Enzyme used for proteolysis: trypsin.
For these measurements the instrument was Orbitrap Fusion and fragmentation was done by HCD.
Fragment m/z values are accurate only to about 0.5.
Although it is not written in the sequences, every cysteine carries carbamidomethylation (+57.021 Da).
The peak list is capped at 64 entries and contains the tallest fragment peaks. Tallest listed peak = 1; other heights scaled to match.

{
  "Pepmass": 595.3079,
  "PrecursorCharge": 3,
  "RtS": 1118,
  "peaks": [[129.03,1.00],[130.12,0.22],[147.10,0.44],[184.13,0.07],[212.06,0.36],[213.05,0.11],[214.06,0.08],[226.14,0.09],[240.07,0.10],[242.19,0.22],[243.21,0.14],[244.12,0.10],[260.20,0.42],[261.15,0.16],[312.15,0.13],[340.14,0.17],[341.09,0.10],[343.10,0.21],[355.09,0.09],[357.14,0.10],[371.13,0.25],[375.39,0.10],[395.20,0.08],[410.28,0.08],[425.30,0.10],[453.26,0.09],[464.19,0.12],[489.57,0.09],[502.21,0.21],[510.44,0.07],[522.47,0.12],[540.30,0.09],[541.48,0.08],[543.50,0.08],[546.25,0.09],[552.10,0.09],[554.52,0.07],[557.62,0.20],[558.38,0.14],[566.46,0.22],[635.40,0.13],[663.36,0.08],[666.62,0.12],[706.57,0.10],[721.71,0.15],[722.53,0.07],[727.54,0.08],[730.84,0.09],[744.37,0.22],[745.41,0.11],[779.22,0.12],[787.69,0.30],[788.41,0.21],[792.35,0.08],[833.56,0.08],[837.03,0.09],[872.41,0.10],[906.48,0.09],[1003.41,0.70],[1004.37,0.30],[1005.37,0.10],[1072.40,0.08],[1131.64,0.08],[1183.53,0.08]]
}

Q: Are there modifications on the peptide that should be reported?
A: None.

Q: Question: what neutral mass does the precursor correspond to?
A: Using (m/z − 1.00728) × 3, the mass is 1782.902 Da.

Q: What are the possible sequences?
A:
- IPNQSLKPNECQDLK 99%

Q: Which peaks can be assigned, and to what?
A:
y1-H2O	129.03
y1	147.10
y2-H2O	242.19
y2	260.20
y3-H2O	357.14
y3	375.39
b4	453.26
y8++	502.21
b5	540.30
y9++	566.46
b6-H2O	635.40
y5	663.36
y11++	666.62
y12++	730.84
y13++	787.69
y6	792.35
y7	906.48
y8	1003.41
y8 isotope	1004.37
y9	1131.64

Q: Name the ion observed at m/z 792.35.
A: The peak at m/z 792.35 is the ion y6, which here means the last 6 residues (ECQDLK), charge 1+.